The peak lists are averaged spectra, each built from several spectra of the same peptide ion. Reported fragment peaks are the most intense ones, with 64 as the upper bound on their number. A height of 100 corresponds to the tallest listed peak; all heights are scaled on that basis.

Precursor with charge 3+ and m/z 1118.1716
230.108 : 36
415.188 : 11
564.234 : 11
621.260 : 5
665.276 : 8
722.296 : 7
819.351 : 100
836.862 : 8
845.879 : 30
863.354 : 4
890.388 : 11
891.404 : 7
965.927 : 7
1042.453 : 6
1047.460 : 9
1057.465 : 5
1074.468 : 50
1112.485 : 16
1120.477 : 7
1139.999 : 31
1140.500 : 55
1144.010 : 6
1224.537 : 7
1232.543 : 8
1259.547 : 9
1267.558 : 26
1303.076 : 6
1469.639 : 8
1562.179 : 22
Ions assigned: 230.108 y(2) +PN, 415.188 y(4) +GQ, 665.276 y(6) +SY, 722.296 y(7) +G, 819.351 y(8) +P, 890.388 y(9) +A, 1074.468 y(11) +PS, 1259.547 y(13) +GQ, 564.234 b(5), 621.260 b(6) +G, 863.354 b(9) +QGG, 965.927 b(21)++, 1047.460 b(22)++ +Y, 1139.999 b(24)++ +GQ, 1267.558 b(27)++ +PSA, 1469.639 b(31)++, 1562.179 b(33)++ +GQ, 836.862 b(18)-NH3++, 1112.485 p-NH3+++, 891.404 y(9) iso1, 1140.500 b(24)++ iso1
Matches:
1. SNFSQGQGGGFRPGGPSAPGSYGQPSAPGSYGQPN 90%
Modifications: none; Elemental formula: C144H206N44O50; Explained intensity: 85%

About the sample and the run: The specimen is from Zea mays. Fragmentation mode: CID.